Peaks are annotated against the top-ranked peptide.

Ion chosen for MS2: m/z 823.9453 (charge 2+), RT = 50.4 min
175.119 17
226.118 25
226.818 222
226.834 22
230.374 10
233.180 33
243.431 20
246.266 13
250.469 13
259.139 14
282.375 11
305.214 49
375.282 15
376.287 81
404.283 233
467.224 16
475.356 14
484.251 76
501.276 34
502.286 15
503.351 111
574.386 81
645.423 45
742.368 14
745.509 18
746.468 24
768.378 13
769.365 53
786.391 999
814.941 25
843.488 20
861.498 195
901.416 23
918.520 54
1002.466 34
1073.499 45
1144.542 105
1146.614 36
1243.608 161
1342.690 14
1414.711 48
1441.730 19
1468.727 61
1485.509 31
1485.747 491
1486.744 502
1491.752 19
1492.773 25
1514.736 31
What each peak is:
m/z 175.12: y1
m/z 226.12: internal PQ
m/z 259.14: y2-17
m/z 305.21: intact tag
m/z 376.29: a1
m/z 404.28: b1
m/z 475.36: a2
m/z 484.25: y4-17
m/z 501.28: y4
m/z 503.35: b2
m/z 574.39: b3
m/z 645.42: b4
m/z 746.47: b5
m/z 768.38: y7-18
m/z 769.37: y7-17
m/z 786.39: y7
m/z 814.94: precursor-18^2+
m/z 843.49: b6-18
m/z 861.50: b6
m/z 901.42: y8
m/z 918.52: b7
m/z 1002.47: y9
m/z 1073.50: y10
m/z 1144.54: y11
m/z 1146.61: b9
m/z 1243.61: y12
Call: [TMTpro]-VVAATDGPMPQTR
Estimated confidence: 0.99
PTMs: a TMTpro tag on the N-terminus
Calculated mass: 1645.8782 Da
Matched intensity: 61%
Bond coverage: 9 of 12
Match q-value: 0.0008
Neutral mass: 1645.876 Da

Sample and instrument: Proteolysis: trypsin. Spectra from Orbitrap Fusion Lumos.